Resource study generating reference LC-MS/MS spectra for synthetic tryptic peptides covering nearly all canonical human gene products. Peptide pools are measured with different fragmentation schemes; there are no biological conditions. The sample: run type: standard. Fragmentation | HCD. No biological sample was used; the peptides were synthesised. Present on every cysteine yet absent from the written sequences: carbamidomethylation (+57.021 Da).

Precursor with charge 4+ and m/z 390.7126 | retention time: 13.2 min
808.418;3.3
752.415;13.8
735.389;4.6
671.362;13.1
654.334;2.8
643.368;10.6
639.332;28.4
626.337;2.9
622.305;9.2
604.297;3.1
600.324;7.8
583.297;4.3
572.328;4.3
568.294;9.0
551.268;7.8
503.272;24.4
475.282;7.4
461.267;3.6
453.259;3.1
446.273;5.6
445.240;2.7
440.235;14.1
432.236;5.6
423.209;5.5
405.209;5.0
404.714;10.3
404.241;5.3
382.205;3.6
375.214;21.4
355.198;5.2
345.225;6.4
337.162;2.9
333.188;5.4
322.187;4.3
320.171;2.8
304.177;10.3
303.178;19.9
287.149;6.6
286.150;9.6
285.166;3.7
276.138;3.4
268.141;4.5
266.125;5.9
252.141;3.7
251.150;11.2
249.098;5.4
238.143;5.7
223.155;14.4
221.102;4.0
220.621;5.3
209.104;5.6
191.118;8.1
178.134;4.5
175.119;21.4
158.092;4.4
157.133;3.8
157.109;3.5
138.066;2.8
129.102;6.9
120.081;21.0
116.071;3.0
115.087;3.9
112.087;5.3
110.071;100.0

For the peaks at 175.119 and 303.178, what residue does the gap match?
The gap amounts to 128.059; the matching residue is glutamine (Q) at residue mass 128.059.

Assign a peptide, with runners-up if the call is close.
1. AFRQPAHLAQHQR - 0.99

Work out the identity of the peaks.
110.071	imm. H
639.332	y5
503.272	b4
175.119	y1
375.214	b3
120.081	imm. F
303.178	y2
223.155	int. HL-CO
440.235	y3
752.415	y6
671.362	b6
251.150	int. HL
643.368	a6
404.714	b7++
304.177	int. FR
286.150	y2-NH3
622.305	y5-NH3
568.294	y4
191.118	a2
600.324	b5
551.268	y4-NH3
266.125	int. QH
432.236	int. FRQ
209.104	int. AH
423.209	y3-NH3
220.621	y3++
112.087	imm. R-NH3
735.389	y6-NH3
158.092	y1-NH3
322.187	int. AHL
583.297	b5-NH3
572.328	a5
285.166	y2-H2O
252.141	b4++
157.109	y1-H2O
276.138	y4-NH3++
808.418	b7
453.259	int. RQPA
337.162	int. AQH
654.334	b6-NH3
320.171	y5++
445.240	y7++

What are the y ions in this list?
y1, y2, y3, y4, y5, y6 and y7.

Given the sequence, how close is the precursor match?
Referenced to the computed m/z of 390.7130, the error is -1.0 ppm.